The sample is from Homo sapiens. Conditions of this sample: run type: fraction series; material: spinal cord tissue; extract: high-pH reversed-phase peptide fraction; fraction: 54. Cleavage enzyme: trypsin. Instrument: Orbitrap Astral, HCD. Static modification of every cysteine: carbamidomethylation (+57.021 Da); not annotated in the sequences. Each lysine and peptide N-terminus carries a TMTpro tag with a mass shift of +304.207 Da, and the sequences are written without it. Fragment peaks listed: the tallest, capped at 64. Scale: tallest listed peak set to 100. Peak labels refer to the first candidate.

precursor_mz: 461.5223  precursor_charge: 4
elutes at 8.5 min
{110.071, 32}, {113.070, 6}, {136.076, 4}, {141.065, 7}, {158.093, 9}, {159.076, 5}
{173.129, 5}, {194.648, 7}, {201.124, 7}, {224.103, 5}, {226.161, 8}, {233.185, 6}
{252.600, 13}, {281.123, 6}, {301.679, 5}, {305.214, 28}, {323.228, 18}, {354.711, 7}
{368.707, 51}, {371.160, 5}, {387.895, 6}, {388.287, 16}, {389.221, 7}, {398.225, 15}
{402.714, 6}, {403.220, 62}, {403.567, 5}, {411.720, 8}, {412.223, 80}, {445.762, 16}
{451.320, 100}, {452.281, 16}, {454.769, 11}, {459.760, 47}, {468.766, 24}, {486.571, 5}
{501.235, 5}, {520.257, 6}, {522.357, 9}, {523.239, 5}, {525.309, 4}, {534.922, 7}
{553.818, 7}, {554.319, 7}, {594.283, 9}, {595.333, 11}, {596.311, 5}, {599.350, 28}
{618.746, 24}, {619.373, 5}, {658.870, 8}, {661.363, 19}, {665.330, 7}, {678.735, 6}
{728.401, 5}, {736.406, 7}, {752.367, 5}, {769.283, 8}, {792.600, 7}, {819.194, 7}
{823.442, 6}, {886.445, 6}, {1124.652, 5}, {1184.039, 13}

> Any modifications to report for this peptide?
Modifications to report: none.

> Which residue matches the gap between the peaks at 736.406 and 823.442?
The residue matching the gap of 87.036 is serine (S), residue mass 87.032.

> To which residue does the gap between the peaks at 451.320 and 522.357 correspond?
A gap of 71.037 fits alanine (A), residue mass 71.037.

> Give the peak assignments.
m/z 110.07: H immonium
m/z 141.07: int GT-H2O
m/z 159.08: int GT
m/z 173.13: int SL-CO
m/z 201.12: int SL
m/z 226.16: y1²⁺
m/z 305.21: intact tag
m/z 368.71: b3²⁺
m/z 389.22: y5-NH3²⁺
m/z 403.22: b4-H2O²⁺
m/z 412.22: b4²⁺
m/z 445.76: y6-NH3²⁺
m/z 451.32: y1
m/z 452.28: b1
m/z 459.76: b5-H2O²⁺
m/z 468.77: b5²⁺
m/z 522.36: y2
m/z 525.31: b6²⁺
m/z 553.82: b7²⁺
m/z 554.32: b7²⁺+i
m/z 595.33: b8-H2O²⁺
m/z 599.35: b2
m/z 619.37: y3-NH3
m/z 661.36: b9²⁺
m/z 736.41: b3
m/z 823.44: b4

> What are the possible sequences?
FFHSLLGTNAK, confident, 99%

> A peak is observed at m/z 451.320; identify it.
The peak at m/z 451.320 belongs to y1, i.e. the last residue (K), charge 1+.

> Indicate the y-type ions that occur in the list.
y1 and y2.

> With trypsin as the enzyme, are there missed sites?
Missed cleavages: none.

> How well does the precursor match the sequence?
Theory gives m/z 461.5235; the error is then -2.6 ppm.